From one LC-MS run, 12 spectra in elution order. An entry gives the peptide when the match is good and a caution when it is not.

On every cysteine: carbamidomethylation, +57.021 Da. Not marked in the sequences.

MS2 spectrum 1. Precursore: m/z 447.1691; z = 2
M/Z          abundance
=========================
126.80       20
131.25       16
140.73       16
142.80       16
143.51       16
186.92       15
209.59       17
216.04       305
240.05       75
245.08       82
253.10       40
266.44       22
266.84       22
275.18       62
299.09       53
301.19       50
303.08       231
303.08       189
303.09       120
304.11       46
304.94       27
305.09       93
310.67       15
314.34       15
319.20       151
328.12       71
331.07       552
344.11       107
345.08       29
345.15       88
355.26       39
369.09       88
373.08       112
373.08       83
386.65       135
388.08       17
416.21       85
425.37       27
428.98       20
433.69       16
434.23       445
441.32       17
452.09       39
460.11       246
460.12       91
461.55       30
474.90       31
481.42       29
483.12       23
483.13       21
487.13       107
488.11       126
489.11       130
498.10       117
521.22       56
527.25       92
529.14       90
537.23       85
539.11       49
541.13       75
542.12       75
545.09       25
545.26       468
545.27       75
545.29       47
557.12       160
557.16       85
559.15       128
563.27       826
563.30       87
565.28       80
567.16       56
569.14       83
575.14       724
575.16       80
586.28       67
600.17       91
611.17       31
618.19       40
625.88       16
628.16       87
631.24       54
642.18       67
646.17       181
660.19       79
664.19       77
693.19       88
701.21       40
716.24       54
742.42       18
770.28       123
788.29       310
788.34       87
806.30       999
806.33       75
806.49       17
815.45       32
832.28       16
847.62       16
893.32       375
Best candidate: SY[+79.9663]EDATK, 0.99
Chemical formula: C34H53N8O18P | Matched intensity: 57% | Residues the ladder does not order: T6-K7
Annotation:
216.04: immonium Y(ph)
301.19: y3-H2O+
303.08: a2+
319.20: y3+
331.07: b2+
416.21: y4-H2O+
434.23: y4+
460.11: b3+
488.11: int(Y[+79.9663]ED)
545.26: y5-H2O+
557.12: b4-H2O+
563.27: y5+
575.14: b4+
628.16: b5-H2O+
646.17: b5+
788.29: y6-H2O+
806.30: y6+
893.32: precursor+

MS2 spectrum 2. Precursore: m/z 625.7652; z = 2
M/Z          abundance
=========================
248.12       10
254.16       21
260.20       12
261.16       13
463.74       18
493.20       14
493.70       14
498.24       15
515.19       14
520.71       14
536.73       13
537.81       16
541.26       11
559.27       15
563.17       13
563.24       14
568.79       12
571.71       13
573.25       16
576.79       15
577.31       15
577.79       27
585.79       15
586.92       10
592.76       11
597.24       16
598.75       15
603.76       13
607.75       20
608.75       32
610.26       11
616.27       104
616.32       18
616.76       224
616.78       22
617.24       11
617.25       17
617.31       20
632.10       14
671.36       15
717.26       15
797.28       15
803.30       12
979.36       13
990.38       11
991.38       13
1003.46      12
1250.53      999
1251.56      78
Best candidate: RPSSMY[+79.9663]STGGK, 0.85
Chemical formula: C48H80N15O20PS | Matched intensity: 65% | Residues the ladder does not order: R1-P2, S3-M5, Y6-T8, G9-K11
Annotation:
254.16: b2+
261.16: y3+
515.19: b9-H2O++
541.26: b5-H2O+
559.27: b5+
616.76: precursor-H2O++
617.25: precursor-NH3++
979.36: y9-H2O+
990.38: b8+
991.38: b8+ M+1
1250.53: precursor+

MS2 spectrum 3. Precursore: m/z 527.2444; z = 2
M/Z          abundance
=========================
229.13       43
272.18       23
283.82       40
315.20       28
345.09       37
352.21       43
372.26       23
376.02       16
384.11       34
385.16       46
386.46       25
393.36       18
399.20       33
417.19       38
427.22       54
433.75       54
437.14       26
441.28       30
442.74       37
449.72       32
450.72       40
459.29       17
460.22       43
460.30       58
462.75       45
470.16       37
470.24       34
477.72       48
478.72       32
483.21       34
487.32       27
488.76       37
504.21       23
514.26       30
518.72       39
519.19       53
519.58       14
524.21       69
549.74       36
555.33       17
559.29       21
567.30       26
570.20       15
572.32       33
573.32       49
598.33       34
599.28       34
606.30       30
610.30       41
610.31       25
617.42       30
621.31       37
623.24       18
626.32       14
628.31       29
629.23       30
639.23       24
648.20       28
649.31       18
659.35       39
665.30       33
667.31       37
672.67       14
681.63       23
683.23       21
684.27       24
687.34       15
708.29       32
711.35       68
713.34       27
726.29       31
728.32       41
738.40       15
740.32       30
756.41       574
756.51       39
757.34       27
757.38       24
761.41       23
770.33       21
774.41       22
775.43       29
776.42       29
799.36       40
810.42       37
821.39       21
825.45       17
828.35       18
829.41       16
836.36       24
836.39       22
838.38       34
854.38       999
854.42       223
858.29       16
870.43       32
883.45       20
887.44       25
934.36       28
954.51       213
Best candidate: AQPS[+79.9663]MSPKK, 0.55; else AQPSMS[+79.9663]PKK, 0.45
The fragments leave the site open.
Annotation under the best match:
372.26: y3+
441.28: y4-H2O+
442.74: y8-H3PO4++
459.29: y4+
483.21: y8-NH3++
518.72: precursor-NH3++
572.32: y5-H2O+
659.35: y6-H3PO4+
740.32: y6-NH3+
756.41: y7-H3PO4+
757.34: y6+
836.36: y7-H2O+
854.38: y7+

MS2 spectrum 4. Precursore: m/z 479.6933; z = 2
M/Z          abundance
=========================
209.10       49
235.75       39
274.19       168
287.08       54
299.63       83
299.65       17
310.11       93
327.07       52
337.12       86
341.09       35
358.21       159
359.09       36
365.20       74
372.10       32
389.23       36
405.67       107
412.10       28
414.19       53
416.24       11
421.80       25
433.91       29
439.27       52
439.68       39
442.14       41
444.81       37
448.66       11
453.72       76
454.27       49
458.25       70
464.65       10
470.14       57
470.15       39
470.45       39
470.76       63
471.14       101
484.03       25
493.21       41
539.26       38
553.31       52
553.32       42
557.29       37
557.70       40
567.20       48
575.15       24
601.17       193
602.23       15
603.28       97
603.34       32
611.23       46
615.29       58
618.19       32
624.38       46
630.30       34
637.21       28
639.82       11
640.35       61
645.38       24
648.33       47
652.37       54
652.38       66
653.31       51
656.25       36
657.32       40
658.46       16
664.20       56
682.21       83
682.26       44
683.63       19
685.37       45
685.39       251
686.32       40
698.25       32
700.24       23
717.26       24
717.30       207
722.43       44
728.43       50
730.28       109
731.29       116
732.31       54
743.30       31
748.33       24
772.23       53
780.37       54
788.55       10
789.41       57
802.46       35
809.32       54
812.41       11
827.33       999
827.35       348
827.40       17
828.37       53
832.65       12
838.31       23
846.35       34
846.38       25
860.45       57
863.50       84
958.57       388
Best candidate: MPY[+79.9663]EPNK, 0.85
Chemical formula: C39H60N9O15PS | Matched intensity: 22% | Residues the ladder does not order: Y3-E4, P5-K7
Annotation:
358.21: y3+
601.17: b4+
730.28: y5+
809.32: y6-H2O+
827.33: y6+

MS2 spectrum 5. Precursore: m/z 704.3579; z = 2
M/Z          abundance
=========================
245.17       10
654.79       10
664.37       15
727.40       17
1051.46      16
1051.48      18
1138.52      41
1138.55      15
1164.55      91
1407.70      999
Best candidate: RIPY[+79.9663]APSGEIPK, 0.90
Chemical formula: C61H99N16O20P | Matched intensity: 94% | Residues the ladder does not order: R1-I2, P3-A5, P6-E9, P11-K12
Annotation:
727.40: y7+
1051.46: b9+
1138.52: y10+
1164.55: b10+
1407.70: precursor+

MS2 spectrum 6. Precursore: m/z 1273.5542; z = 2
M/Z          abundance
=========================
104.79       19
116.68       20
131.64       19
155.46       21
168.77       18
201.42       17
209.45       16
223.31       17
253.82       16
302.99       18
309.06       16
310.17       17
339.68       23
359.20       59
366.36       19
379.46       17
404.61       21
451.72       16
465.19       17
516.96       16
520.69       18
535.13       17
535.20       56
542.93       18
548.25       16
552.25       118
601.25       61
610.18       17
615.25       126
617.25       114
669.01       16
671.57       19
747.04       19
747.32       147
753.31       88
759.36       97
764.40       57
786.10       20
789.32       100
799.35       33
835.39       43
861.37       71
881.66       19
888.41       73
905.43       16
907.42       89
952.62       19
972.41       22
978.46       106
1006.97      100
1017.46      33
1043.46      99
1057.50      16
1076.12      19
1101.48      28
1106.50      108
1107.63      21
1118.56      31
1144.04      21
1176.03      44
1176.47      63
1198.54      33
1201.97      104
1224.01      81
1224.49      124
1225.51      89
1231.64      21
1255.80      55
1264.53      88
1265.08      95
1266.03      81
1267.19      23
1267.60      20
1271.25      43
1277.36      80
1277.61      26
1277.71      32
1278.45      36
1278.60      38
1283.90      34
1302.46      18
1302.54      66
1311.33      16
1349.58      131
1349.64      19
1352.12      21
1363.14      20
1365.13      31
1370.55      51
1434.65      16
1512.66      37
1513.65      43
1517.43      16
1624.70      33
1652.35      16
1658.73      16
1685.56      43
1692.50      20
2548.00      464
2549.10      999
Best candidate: ESETSVTTAQAAGDPEY[+79.9663]LEQPSR, 0.65; else ESETSVTTAQAAGDPEYLEQPS[+79.9663]R, 0.20
The fragments leave the site open.
Annotation under the best match:
359.20: y3+
615.25: b6-H2O+
835.39: b8+
888.41: b9-H2O+
972.41: y7+
1006.97: y18++
1017.46: b10-NH3+
1101.48: y8+
1198.54: y9+
1264.53: precursor-H2O++
1370.55: y11+
1512.66: y13+
1513.65: y13+ M+1

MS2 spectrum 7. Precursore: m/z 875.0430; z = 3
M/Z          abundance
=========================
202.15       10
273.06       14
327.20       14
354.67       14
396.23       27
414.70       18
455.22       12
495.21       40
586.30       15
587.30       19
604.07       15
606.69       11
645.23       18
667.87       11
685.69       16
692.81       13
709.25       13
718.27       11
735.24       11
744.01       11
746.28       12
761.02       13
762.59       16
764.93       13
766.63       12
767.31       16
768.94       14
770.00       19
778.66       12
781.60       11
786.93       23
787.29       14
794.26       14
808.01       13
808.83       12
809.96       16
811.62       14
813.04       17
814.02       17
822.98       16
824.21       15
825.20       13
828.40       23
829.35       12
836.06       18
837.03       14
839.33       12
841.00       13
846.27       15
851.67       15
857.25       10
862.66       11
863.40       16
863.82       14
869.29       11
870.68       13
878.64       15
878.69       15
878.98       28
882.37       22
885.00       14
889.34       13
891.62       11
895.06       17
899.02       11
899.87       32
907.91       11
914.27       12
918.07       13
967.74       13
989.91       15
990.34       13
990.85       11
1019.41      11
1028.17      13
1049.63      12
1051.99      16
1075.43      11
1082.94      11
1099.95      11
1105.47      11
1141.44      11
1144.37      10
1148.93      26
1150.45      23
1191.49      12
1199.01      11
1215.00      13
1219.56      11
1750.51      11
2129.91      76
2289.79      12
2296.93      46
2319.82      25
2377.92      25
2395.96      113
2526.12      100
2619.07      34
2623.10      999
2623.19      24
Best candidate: NLVS[+79.9663]PAY[+79.9663]CTQESREEIPGGEAR, 0.25; else NLVS[+79.9663]PAYCTQES[+79.9663]REEIPGGEAR, 0.20; else NLVS[+79.9663]PAYCT[+79.9663]QESREEIPGGEAR, 0.10
The fragments leave the site open.
Annotation under the best match:
327.20: b3+
396.23: b4-H3PO4+
586.30: y6+
837.03: y21+++
889.34: b14-H2O++
1019.41: b16++
1099.95: y19-H3PO4++
1148.93: y19++
2129.91: y18+
2296.93: y19+
2377.92: b20+
2395.96: y20+
2623.10: precursor+

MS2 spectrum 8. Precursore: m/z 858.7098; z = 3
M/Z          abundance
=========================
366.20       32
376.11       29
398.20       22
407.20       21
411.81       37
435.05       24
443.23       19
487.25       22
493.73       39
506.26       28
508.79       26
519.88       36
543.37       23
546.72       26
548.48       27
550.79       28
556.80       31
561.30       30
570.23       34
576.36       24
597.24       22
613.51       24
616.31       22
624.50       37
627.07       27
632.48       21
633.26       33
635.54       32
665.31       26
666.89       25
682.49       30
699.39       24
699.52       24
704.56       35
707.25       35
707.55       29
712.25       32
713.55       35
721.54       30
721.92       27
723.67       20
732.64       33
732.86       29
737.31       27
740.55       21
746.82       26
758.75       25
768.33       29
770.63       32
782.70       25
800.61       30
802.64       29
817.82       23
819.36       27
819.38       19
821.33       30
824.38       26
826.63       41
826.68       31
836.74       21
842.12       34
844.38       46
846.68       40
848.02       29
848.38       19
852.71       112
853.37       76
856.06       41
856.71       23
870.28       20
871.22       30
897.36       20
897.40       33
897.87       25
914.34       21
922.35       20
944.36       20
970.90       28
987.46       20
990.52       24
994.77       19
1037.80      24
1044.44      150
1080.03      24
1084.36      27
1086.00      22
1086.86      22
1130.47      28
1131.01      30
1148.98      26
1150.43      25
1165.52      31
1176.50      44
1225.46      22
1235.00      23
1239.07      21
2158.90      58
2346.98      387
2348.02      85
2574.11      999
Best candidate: VQSTAFFSGDQAS[+79.9663]TDKEEDYIR, 0.40; else VQSTAFFSGDQAST[+79.9663]DKEEDYIR, 0.30; else VQSTAFFS[+79.9663]GDQASTDKEEDYIR, 0.10; else VQSTAFFSGDQASTDKEEDY[+79.9663]IR, 0.05
The fragments leave the site open.
Annotation under the best match:
398.20: b4-H2O+
407.20: int(STAF)
487.25: b5+
616.31: b6-H2O+
824.38: y6+
848.38: y15-H3PO4++
852.71: precursor-H2O+++
897.36: y15++
897.87: y15++ M+1
970.90: y16++
1044.44: y17++
1130.47: y19++
2158.90: y18+
2346.98: y20+
2574.11: precursor+

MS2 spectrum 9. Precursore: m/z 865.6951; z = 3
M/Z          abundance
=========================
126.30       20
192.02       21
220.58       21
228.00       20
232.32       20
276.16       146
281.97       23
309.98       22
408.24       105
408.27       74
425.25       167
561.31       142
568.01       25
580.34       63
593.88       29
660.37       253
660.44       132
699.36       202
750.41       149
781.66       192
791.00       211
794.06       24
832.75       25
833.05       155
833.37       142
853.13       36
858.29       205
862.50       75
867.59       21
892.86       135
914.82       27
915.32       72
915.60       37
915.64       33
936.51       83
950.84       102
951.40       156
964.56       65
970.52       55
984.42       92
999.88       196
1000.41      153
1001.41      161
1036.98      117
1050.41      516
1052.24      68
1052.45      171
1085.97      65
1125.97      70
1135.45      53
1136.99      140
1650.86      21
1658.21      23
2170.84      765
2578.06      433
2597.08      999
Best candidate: EPVVATVALTEARDSDS[+79.9663]S[+79.9663]DTDEK, 0.15; else EPVVATVALTEARDS[+79.9663]DSS[+79.9663]DTDEK, 0.15; else EPVVATVALTEARDS[+79.9663]DS[+79.9663]SDTDEK, 0.15; else EPVVATVALTEARDSDS[+79.9663]SDT[+79.9663]DEK, 0.10
The fragments leave the site open.
Annotation under the best match:
276.16: y2+
425.25: b4+
660.37: b13-H2O++
858.29: y14++
862.50: b9-H2O+
914.82: y15++
999.88: y17++
1001.41: y18-H3PO4++
1050.41: y18++
1135.45: y20++
2170.84: y19+

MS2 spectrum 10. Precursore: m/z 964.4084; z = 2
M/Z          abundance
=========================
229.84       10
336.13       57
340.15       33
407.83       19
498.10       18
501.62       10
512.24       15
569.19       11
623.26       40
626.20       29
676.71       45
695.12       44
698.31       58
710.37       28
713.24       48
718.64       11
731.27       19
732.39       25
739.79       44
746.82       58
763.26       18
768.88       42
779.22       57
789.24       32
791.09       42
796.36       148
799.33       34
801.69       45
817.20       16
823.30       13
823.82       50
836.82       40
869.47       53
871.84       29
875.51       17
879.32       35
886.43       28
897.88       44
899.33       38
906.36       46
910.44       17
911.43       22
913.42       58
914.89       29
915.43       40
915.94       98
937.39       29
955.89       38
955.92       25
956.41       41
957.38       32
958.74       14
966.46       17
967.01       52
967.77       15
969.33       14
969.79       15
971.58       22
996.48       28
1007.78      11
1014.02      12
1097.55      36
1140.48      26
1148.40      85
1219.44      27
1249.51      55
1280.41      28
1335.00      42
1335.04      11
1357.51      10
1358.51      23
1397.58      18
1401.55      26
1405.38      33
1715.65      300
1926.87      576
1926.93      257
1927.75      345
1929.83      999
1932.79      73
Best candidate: LVPFDHAESTY[+79.9663]GLY[+79.9663]R, 0.90
Chemical formula: C82H120N20O30P2 | Matched intensity: 11% | Residues the ladder does not order: L1-V2, P3-H6, E8-S9, T10-G12, L13-R15
Annotation:
915.43: precursor-H3PO4++
955.89: precursor-NH3++
996.48: b9+
1148.40: y8+
1219.44: y9+
1397.58: b12+
1715.65: y13+

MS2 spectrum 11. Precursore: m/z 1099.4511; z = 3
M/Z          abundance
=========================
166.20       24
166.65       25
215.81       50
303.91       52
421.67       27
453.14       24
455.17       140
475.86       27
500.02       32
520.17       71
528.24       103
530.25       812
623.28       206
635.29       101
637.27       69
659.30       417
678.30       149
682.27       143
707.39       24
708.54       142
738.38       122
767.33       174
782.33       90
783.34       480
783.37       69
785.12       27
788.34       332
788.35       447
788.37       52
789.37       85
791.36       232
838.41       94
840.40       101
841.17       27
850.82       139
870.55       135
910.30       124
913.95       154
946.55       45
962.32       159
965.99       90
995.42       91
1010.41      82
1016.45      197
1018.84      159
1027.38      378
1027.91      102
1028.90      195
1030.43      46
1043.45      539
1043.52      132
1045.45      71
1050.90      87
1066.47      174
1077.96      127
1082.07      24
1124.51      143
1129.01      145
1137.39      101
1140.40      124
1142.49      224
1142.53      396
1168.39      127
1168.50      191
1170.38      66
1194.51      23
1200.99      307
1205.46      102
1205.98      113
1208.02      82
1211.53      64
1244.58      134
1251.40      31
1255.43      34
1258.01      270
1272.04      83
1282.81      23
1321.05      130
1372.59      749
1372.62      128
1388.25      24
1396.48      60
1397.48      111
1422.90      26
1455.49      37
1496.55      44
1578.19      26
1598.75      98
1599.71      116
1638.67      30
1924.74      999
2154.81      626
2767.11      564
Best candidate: YQDEVFGGFVTEPQEES[+79.9663]EEEVEEPEER, 0.90
Chemical formula: C138H199N32O60P | Matched intensity: 42% | Residues the ladder does not order: Y1-F6, P13-E19, E20-V21, P24-R27
Annotation:
530.25: y4+
659.30: y5+
782.33: b6+
788.34: y6+
1016.45: y8+
1027.38: y16++
1043.45: b9+
1124.51: b10-H2O+
1142.53: b10+
1200.99: y19++
1258.01: y21++
1372.62: b12+
1924.74: y15+
2154.81: y17+
2767.11: b23+

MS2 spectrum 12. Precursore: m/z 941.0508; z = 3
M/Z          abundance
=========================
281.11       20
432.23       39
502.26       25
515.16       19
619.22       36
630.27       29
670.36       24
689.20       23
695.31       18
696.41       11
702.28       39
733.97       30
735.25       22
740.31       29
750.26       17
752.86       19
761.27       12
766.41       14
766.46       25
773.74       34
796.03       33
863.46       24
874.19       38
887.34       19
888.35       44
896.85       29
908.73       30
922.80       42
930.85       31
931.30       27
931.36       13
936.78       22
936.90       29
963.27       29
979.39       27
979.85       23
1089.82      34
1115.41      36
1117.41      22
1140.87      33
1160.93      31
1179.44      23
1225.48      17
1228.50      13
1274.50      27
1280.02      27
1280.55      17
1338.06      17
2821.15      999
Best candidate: FDIY[+79.9663]DPFHPTDEAYS[+79.9663]PPPAPEQK, 0.50; else FDIY[+79.9663]DPFHPTDEAY[+79.9663]SPPPAPEQK, 0.25; else FDIY[+79.9663]DPFHPT[+79.9663]DEAYSPPPAPEQK, 0.10
The fragments leave the site open.
Annotation under the best match:
432.23: y8++
619.22: b4+
766.41: y7+
863.46: y8+
887.34: b14-H2O++
930.85: b15-H3PO4++
979.39: b16-H3PO4++
979.85: b15++
1115.41: b8+
1160.93: b19++
1280.02: y21++
2821.15: precursor+

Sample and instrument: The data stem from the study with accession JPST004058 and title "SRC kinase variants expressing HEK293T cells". The sample analysed here came from Homo sapiens. Conditions of this sample: strain: HEK293T; material: cell lysate; extract: TiO2 phosphopeptide enrichment. Protease for the digest: trypsin.